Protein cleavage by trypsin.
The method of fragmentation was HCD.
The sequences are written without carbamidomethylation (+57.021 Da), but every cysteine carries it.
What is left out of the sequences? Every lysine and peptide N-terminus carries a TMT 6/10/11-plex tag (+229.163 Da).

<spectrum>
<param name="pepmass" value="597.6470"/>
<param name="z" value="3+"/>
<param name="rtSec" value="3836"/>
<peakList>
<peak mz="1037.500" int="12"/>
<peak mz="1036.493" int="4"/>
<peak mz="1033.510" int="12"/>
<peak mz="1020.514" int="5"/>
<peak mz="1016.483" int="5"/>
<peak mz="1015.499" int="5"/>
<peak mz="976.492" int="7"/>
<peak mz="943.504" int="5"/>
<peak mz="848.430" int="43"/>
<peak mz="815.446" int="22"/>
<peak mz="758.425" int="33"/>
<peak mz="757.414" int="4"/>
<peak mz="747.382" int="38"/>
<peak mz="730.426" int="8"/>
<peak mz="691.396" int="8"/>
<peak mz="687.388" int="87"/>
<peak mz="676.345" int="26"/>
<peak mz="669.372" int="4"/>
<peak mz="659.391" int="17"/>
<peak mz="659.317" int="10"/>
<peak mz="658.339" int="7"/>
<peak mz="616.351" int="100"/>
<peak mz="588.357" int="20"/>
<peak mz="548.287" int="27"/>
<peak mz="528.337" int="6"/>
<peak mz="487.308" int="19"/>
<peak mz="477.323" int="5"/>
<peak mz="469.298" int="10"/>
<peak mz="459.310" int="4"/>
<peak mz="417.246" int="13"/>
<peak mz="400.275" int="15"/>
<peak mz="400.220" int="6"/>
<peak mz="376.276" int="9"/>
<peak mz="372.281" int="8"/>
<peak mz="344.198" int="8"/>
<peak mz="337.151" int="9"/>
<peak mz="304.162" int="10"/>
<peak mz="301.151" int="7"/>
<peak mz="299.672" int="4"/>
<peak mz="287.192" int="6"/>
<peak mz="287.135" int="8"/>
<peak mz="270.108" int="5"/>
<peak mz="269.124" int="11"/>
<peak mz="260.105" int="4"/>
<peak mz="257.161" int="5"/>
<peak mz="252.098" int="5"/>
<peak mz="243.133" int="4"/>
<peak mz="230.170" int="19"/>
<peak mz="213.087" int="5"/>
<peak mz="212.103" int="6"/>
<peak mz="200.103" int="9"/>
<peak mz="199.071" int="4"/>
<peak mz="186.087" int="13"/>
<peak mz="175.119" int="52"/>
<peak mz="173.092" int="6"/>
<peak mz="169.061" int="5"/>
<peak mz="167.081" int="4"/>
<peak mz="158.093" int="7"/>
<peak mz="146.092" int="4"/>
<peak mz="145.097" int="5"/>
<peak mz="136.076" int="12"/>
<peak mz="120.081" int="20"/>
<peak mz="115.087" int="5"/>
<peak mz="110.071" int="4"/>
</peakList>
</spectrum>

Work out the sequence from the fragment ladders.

The uncharged mass of the precursor at m/z 597.6470 (3+) is 1789.919 Da.

The y-ion series, read from the C-terminus, with a start of 19.018 (water plus a proton):
y1 175.119: +156.101 = R
y2 304.162: +129.043 = E
y3 417.246: +113.084 = L/I
y4 548.287: +131.041 = M
y5 676.345: +128.058 = Q
y6 747.382: +71.037 = A
y7 848.430: +101.048 = T
y8 976.492: +128.062 = Q
y9 1033.510: +57.018 = G
Remaining mass between the last y ion and MH+: 757.42 = a gap, left open

The b series is read from the N-terminus and starts from a proton (1.007):
b1 287.192: +286.185 = G with the terminal +229.16
b2 400.275: +113.083 = L/I
b3 487.308: +87.033 = S
b4 616.351: +129.043 = E
b5 687.388: +71.037 = A
b6 758.425: +71.037 = A
b7 815.446: +57.021 = G
b8 943.504: +128.058 = Q

GLSEAAGQTAQMLER is the matched peptide, and its calculated mass is 1789.920 Da. The steps do not tell L from I, so the letters chosen there are not shown by the ladders.

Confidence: 99%
Peaks accounted for: 145.097 (int. TA-CO), 158.093 (y1-NH3), 173.092 (int. TA), 175.119 (y1), 186.087 (int. GQ), 200.103 (int. AQ), 230.170 (whole tag), 243.133 (int. LE), 260.105 (int. QM), 287.135 (y2-NH3), 287.192 (b1), 301.151 (int. QTA), 304.162 (y2), 372.281 (a2), 400.220 (y3-NH3), 400.275 (b2), 417.246 (y3), 459.310 (a3), 469.298 (b3-H2O), 487.308 (b3), 548.287 (y4), 588.357 (a4), 616.351 (b4), 658.339 (y5-H2O), 659.317 (y5-NH3), 659.391 (a5), 669.372 (b5-H2O), 676.345 (y5), 687.388 (b5), 730.426 (a6), 747.382 (y6), 758.425 (b6), 815.446 (b7), 848.430 (y7), 943.504 (b8), 976.492 (y8), 1015.499 (y9-H2O), 1016.483 (y9-NH3), 1033.510 (y9)